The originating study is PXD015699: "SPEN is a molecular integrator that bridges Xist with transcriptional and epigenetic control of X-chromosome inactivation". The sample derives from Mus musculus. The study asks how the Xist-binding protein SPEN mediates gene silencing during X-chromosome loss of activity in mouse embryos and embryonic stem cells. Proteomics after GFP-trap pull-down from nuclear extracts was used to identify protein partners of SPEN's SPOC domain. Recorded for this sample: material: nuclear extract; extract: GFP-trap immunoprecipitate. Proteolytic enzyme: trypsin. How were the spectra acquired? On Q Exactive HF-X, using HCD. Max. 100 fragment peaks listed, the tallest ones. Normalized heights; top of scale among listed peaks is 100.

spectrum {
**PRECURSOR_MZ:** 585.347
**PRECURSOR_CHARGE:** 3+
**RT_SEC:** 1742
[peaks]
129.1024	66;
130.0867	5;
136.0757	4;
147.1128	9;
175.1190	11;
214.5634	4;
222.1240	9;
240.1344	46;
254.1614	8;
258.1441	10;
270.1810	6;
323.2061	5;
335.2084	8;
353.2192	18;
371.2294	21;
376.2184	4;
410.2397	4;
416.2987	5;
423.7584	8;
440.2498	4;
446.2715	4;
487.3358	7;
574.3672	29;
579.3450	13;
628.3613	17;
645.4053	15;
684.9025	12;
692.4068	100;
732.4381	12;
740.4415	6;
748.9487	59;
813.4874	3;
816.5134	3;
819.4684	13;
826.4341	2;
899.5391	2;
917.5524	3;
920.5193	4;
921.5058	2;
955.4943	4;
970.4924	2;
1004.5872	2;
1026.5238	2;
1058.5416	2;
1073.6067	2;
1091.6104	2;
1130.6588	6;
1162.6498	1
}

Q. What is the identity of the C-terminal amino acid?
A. Lysine, written K.

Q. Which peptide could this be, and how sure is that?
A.
#1 EKLPRPLTSSASAIRK | confident, 99%

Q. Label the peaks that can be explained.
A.
m/z 129.10: y1-H2O
m/z 130.09: y1-NH3
m/z 147.11: y1
m/z 240.13: b2-H2O
m/z 254.16: internal PR
m/z 258.14: b2
m/z 323.21: y6++
m/z 353.22: b3-H2O
m/z 371.23: b3
m/z 410.24: y8++
m/z 416.30: y3
m/z 487.34: y4
m/z 574.37: y5
m/z 579.35: prec-H2O+++
m/z 645.41: y6
m/z 692.41: y13++
m/z 732.44: y7
m/z 740.44: y14-NH3++
m/z 748.95: y14++
m/z 816.51: b7-H2O
m/z 819.47: y8
m/z 917.55: b8-H2O
m/z 920.52: y9
m/z 1004.59: b9-H2O
m/z 1130.66: y11
m/z 1162.65: b11-H2O

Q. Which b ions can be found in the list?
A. b2 and b3.

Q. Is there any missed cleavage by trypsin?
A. 2 skipped, after K2 and R15.

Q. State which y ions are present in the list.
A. y1, y3, y4, y5, y6, y7, y8, y9, y11, y13 and y14.

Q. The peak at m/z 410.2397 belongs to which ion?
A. The signal at m/z 410.2397 corresponds to y8++, namely the last 8 residues (SSASAIRK), charge 2+.